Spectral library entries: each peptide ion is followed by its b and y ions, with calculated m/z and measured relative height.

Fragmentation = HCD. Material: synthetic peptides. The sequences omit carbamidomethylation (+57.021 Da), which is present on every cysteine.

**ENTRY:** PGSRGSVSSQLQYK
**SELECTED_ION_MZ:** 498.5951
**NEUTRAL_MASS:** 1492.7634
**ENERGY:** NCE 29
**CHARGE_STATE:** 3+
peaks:
mz=943.459; height=9; annotation=b10
mz=853.441; height=25; annotation=y7
mz=766.409; height=26; annotation=y6
mz=728.369; height=10; annotation=b8
mz=698.863; height=100; annotation=y13(2+)
mz=679.377; height=17; annotation=y5
mz=670.352; height=22; annotation=y12(2+)
mz=641.337; height=33; annotation=b7
mz=592.805; height=22; annotation=b12(2+)
mz=551.319; height=36; annotation=y4
mz=542.268; height=15; annotation=b6
mz=528.775; height=16; annotation=b11(2+)
mz=472.233; height=31; annotation=b10(2+)
mz=438.235; height=15; annotation=y3
mz=427.224; height=8; annotation=y7(2+)
mz=408.204; height=6; annotation=b9(2+)
mz=383.708; height=8; annotation=y6(2+)
mz=364.688; height=34; annotation=b8(2+)
mz=321.172; height=26; annotation=b7(2+)
mz=310.176; height=34; annotation=y2
mz=271.638; height=10; annotation=b6(2+)
mz=228.122; height=3; annotation=b5(2+)
mz=155.081; height=15; annotation=b2
mz=147.113; height=53; annotation=y1
END

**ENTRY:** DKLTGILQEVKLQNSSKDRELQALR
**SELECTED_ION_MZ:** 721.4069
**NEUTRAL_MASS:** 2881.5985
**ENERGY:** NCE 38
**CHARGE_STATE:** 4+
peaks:
mz=1128.648; height=19; annotation=y9
mz=1128.127; height=18; annotation=y19(2+)
mz=1071.585; height=30; annotation=y18(2+)
mz=1007.556; height=36; annotation=y17(2+)
mz=999.547; height=8; annotation=b18(2+)
mz=998.552; height=7; annotation=b9
mz=943.034; height=29; annotation=y16(2+)
mz=893.500; height=46; annotation=y15(2+)
mz=842.805; height=14; annotation=y22(3+)
mz=829.453; height=50; annotation=y14(2+)
mz=809.122; height=8; annotation=y21(3+)
mz=772.911; height=33; annotation=y13(2+)
mz=752.420; height=16; annotation=y19(3+)
mz=714.726; height=6; annotation=y18(3+)
mz=708.881; height=11; annotation=y12(2+)
mz=672.039; height=7; annotation=y17(3+)
mz=651.860; height=6; annotation=y11(2+)
mz=628.366; height=10; annotation=b6
mz=628.358; height=10; annotation=b17(3+)
mz=600.383; height=6; annotation=y5
mz=515.282; height=5; annotation=b5
mz=487.299; height=5; annotation=y4
mz=443.267; height=18; annotation=y7(2+)
mz=357.213; height=20; annotation=b3
mz=288.203; height=6; annotation=y2
mz=244.129; height=29; annotation=b2
mz=175.119; height=100; annotation=y1
END

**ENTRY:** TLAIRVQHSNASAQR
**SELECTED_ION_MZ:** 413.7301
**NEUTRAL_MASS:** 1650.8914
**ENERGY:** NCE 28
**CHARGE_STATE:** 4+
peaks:
mz=870.418; height=1; annotation=y8
mz=782.488; height=1; annotation=b7
mz=733.359; height=6; annotation=y7
mz=719.387; height=1; annotation=y13(2+)
mz=683.869; height=2; annotation=y12(2+)
mz=675.368; height=1; annotation=b13(2+)
mz=646.327; height=8; annotation=y6
mz=639.849; height=1; annotation=b12(2+)
mz=627.327; height=1; annotation=y11(2+)
mz=596.333; height=1; annotation=b11(2+)
mz=560.815; height=2; annotation=b10(2+)
mz=549.276; height=1; annotation=y10(2+)
mz=532.284; height=7; annotation=y5
mz=517.622; height=31; annotation=y14(3+)
mz=503.793; height=1; annotation=b9(2+)
mz=499.742; height=1; annotation=y9(2+)
mz=479.927; height=100; annotation=y13(3+)
mz=461.247; height=11; annotation=y4
mz=460.277; height=1; annotation=b8(2+)
mz=456.248; height=6; annotation=y12(3+)
mz=450.581; height=1; annotation=b13(3+)
mz=435.712; height=2; annotation=y8(2+)
mz=418.553; height=1; annotation=y11(3+)
mz=397.891; height=1; annotation=b11(3+)
mz=374.215; height=8; annotation=y3
mz=374.212; height=8; annotation=b10(3+)
mz=367.183; height=1; annotation=y7(2+)
mz=323.667; height=1; annotation=y6(2+)
mz=303.178; height=2; annotation=y2
mz=286.176; height=1; annotation=b3
mz=266.646; height=1; annotation=y5(2+)
mz=231.127; height=1; annotation=y4(2+)
mz=215.139; height=7; annotation=b2
mz=187.611; height=1; annotation=y3(2+)
mz=175.119; height=3; annotation=y1
END

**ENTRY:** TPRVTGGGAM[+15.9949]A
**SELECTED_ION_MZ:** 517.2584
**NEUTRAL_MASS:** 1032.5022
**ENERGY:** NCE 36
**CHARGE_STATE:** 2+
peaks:
mz=797.426; height=100; annotation=b9
mz=726.389; height=58; annotation=b8
mz=669.368; height=6; annotation=b7
mz=612.346; height=3; annotation=b6
mz=555.325; height=3; annotation=b5
mz=399.217; height=6; annotation=b9(2+)
mz=363.698; height=8; annotation=b8(2+)
mz=355.209; height=4; annotation=b3
mz=335.188; height=1; annotation=b7(2+)
mz=308.127; height=2; annotation=y3
mz=237.090; height=23; annotation=y2
mz=199.108; height=1; annotation=b2
END

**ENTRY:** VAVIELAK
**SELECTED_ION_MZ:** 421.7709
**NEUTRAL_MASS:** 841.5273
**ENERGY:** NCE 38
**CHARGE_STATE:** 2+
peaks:
mz=743.466; height=31; annotation=y7
mz=672.429; height=39; annotation=y6
mz=573.361; height=59; annotation=y5
mz=460.277; height=54; annotation=y4
mz=331.234; height=70; annotation=y3
mz=270.181; height=7; annotation=b3
mz=218.150; height=67; annotation=y2
mz=171.113; height=100; annotation=b2
mz=147.113; height=47; annotation=y1
END

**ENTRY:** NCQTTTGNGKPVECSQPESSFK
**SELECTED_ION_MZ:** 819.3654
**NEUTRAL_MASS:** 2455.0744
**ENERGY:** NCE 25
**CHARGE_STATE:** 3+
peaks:
mz=1394.626; height=58; annotation=y12
mz=1198.505; height=12; annotation=y10
mz=1091.508; height=76; annotation=y20(2+)
mz=1069.462; height=10; annotation=y9
mz=1027.478; height=100; annotation=y19(2+)
mz=976.955; height=87; annotation=y18(2+)
mz=926.431; height=72; annotation=y17(2+)
mz=909.431; height=11; annotation=y8
mz=875.907; height=53; annotation=y16(2+)
mz=790.375; height=22; annotation=y14(2+)
mz=697.816; height=33; annotation=y12(2+)
mz=694.341; height=48; annotation=y6
mz=504.187; height=15; annotation=b4
mz=403.139; height=28; annotation=b3
mz=275.081; height=53; annotation=b2
END

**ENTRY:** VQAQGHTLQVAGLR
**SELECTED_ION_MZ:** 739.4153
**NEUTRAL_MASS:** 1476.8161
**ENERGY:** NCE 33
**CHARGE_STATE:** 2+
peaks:
mz=1378.755; height=1; annotation=y13
mz=1303.712; height=1; annotation=b13
mz=1250.696; height=43; annotation=y12
mz=1190.628; height=3; annotation=b12
mz=1179.659; height=20; annotation=y11
mz=1133.606; height=3; annotation=b11
mz=1062.569; height=6; annotation=b10
mz=1051.601; height=66; annotation=y10
mz=994.579; height=30; annotation=y9
mz=963.501; height=8; annotation=b9
mz=857.520; height=66; annotation=y8
mz=835.442; height=7; annotation=b8
mz=756.473; height=40; annotation=y7
mz=689.881; height=15; annotation=y13(2+)
mz=643.389; height=32; annotation=y6
mz=625.852; height=62; annotation=y12(2+)
mz=621.310; height=14; annotation=b6
mz=595.817; height=2; annotation=b12(2+)
mz=590.333; height=13; annotation=y11(2+)
mz=567.307; height=1; annotation=b11(2+)
mz=531.788; height=1; annotation=b10(2+)
mz=526.304; height=14; annotation=y10(2+)
mz=515.330; height=22; annotation=y5
mz=497.793; height=19; annotation=y9(2+)
mz=484.251; height=5; annotation=b5
mz=482.254; height=1; annotation=b9(2+)
mz=427.230; height=5; annotation=b4
mz=416.262; height=30; annotation=y4
mz=345.224; height=19; annotation=y3
mz=299.171; height=39; annotation=b3
mz=288.203; height=3; annotation=y2
mz=228.134; height=100; annotation=b2
mz=175.119; height=24; annotation=y1
END

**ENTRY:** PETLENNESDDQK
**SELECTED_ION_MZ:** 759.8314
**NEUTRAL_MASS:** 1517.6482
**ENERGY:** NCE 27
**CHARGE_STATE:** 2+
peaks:
mz=1292.560; height=99; annotation=y11
mz=1244.491; height=43; annotation=b11
mz=1191.512; height=42; annotation=y10
mz=1078.428; height=84; annotation=y9
mz=949.386; height=88; annotation=y8
mz=835.343; height=33; annotation=y7
mz=592.257; height=51; annotation=y5
mz=570.277; height=48; annotation=b5
mz=390.198; height=22; annotation=y3
mz=328.150; height=70; annotation=b3
mz=275.171; height=52; annotation=y2
mz=227.103; height=100; annotation=b2
mz=147.113; height=17; annotation=y1
END

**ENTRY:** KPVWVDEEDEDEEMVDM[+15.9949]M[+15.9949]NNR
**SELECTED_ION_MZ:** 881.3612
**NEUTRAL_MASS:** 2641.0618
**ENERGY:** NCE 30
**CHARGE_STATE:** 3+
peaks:
mz=1731.705; height=4; annotation=b14
mz=1600.665; height=19; annotation=b13
mz=1471.622; height=15; annotation=b12
mz=1342.580; height=26; annotation=b11
mz=1300.497; height=3; annotation=y10
mz=1227.553; height=24; annotation=b10
mz=1171.454; height=9; annotation=y9
mz=1098.510; height=24; annotation=b9
mz=1042.411; height=26; annotation=y8
mz=983.483; height=22; annotation=b8
mz=911.371; height=53; annotation=y7
mz=866.356; height=2; annotation=b14(2+)
mz=854.441; height=16; annotation=b7
mz=812.303; height=100; annotation=y6
mz=800.836; height=18; annotation=b13(2+)
mz=736.315; height=27; annotation=b12(2+)
mz=725.398; height=14; annotation=b6
mz=697.276; height=26; annotation=y5
mz=671.794; height=29; annotation=b11(2+)
mz=614.280; height=8; annotation=b10(2+)
mz=610.371; height=28; annotation=b5
mz=550.240; height=21; annotation=y4
mz=549.759; height=7; annotation=b9(2+)
mz=521.709; height=10; annotation=y8(2+)
mz=511.303; height=17; annotation=b4
mz=492.245; height=2; annotation=b8(2+)
mz=456.189; height=12; annotation=y7(2+)
mz=406.655; height=14; annotation=y6(2+)
mz=403.205; height=19; annotation=y3
mz=349.141; height=7; annotation=y5(2+)
mz=325.223; height=21; annotation=b3
mz=289.162; height=14; annotation=y2
mz=226.155; height=8; annotation=b2
mz=175.119; height=13; annotation=y1
END

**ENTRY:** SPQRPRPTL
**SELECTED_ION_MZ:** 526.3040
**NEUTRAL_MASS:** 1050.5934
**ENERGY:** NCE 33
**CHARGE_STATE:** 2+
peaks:
mz=583.356; height=100; annotation=y5
mz=482.788; height=14; annotation=y8(2+)
mz=469.252; height=37; annotation=b4
mz=460.757; height=20; annotation=b8(2+)
mz=434.262; height=3; annotation=y7(2+)
mz=370.232; height=5; annotation=y6(2+)
mz=361.706; height=59; annotation=b6(2+)
mz=330.202; height=30; annotation=y3
mz=313.151; height=4; annotation=b3
mz=233.150; height=4; annotation=y2
mz=185.092; height=17; annotation=b2
mz=132.102; height=5; annotation=y1
END

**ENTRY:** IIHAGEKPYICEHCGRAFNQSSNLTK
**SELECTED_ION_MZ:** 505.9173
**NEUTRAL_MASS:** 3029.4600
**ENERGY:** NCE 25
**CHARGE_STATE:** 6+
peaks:
mz=890.748; height=4; annotation=b23(3+)
mz=852.734; height=6; annotation=b22(3+)
mz=847.065; height=14; annotation=y21(3+)
mz=794.713; height=10; annotation=b20(3+)
mz=761.353; height=15; annotation=y19(3+)
mz=752.026; height=14; annotation=b19(3+)
mz=741.860; height=10; annotation=y13(2+)
mz=714.012; height=6; annotation=b18(3+)
mz=674.648; height=10; annotation=y17(3+)
mz=661.844; height=6; annotation=y12(2+)
mz=649.352; height=41; annotation=y6
mz=641.310; height=6; annotation=b16(3+)
mz=636.953; height=9; annotation=y16(3+)
mz=633.333; height=9; annotation=y11(2+)
mz=621.336; height=11; annotation=b6
mz=570.269; height=4; annotation=b14(3+)
mz=516.926; height=8; annotation=b13(3+)
mz=494.909; height=11; annotation=y13(3+)
mz=475.287; height=100; annotation=y4
mz=435.271; height=6; annotation=b4
mz=423.745; height=2; annotation=b8(2+)
mz=375.219; height=9; annotation=b7(2+)
mz=364.234; height=22; annotation=b3
mz=361.245; height=56; annotation=y3
mz=337.187; height=2; annotation=b9(3+)
mz=325.179; height=5; annotation=y6(2+)
mz=311.171; height=2; annotation=b6(2+)
mz=281.663; height=5; annotation=y5(2+)
mz=248.160; height=82; annotation=y2
mz=238.147; height=8; annotation=y4(2+)
mz=227.175; height=19; annotation=b2
mz=182.621; height=2; annotation=b3(2+)
mz=181.126; height=9; annotation=y3(2+)
mz=147.113; height=30; annotation=y1
END

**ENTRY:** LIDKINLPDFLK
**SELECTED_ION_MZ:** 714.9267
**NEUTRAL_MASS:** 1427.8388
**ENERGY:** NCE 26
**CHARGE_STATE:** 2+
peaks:
mz=1282.741; height=16; annotation=b11
mz=1202.678; height=52; annotation=y10
mz=1169.656; height=16; annotation=b10
mz=1087.651; height=13; annotation=y9
mz=1022.588; height=20; annotation=b9
mz=959.556; height=75; annotation=y8
mz=846.472; height=94; annotation=y7
mz=810.508; height=44; annotation=b7
mz=732.429; height=23; annotation=y6
mz=697.424; height=23; annotation=b6
mz=658.385; height=24; annotation=y11(2+)
mz=641.874; height=2; annotation=b11(2+)
mz=619.345; height=74; annotation=y5
mz=601.843; height=100; annotation=y10(2+)
mz=585.332; height=7; annotation=b10(2+)
mz=583.381; height=42; annotation=b5
mz=544.329; height=34; annotation=y9(2+)
mz=522.292; height=4; annotation=y4
mz=511.798; height=4; annotation=b9(2+)
mz=480.282; height=1; annotation=y8(2+)
mz=470.297; height=27; annotation=b4
mz=407.265; height=30; annotation=y3
mz=342.202; height=18; annotation=b3
mz=260.197; height=13; annotation=y2
mz=227.175; height=21; annotation=b2
mz=147.113; height=22; annotation=y1
END